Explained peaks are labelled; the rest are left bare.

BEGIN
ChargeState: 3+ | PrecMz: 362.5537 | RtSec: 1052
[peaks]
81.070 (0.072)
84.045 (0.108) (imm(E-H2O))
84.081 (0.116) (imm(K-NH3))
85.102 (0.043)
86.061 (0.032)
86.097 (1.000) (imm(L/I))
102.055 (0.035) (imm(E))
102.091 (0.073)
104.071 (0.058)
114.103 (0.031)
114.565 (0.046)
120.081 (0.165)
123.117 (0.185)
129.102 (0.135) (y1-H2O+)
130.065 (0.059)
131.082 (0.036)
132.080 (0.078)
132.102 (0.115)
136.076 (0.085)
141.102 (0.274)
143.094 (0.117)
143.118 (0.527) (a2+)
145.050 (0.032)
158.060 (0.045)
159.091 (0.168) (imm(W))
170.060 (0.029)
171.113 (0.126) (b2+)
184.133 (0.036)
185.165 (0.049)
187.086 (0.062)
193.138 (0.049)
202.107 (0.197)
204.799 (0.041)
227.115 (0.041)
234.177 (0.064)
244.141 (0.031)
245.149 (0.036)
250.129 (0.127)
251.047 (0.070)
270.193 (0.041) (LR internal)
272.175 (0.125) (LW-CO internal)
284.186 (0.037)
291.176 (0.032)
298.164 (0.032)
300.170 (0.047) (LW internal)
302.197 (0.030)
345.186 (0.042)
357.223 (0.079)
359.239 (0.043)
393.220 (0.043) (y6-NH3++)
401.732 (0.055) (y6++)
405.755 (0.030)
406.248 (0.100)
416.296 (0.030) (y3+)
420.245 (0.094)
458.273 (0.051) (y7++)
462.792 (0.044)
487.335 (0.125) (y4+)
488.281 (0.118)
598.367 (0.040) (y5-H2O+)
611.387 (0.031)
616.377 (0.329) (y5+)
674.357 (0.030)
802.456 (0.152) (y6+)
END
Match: AVLWEALRK (confident, 99%)
Mods: none
Monoisotopic mass: 1084.6393 Da
Mass error: -0.0 ppm
Bonds covered: 5 of 8
Precursor neutral mass: 1084.639 Da

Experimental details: The specimen is from Homo sapiens. Tissue pulverised and lysed; HLA class I complexes immunopurified with W6/32 antibody on Protein G; peptides eluted in 10% acetic acid; offline RP-HPLC into 11 pooled fractions; nano LC-MS/MS on Q Exactive, label-free. Conditions of this sample: material: kidney tumour tissue; clinical group: renal cell carcinoma; extract: HLA class I immunopeptides (W6/32 immunoprecipitation); fraction: 5. The peptides were measured without protease digestion. Which instrument? Q Exactive HF.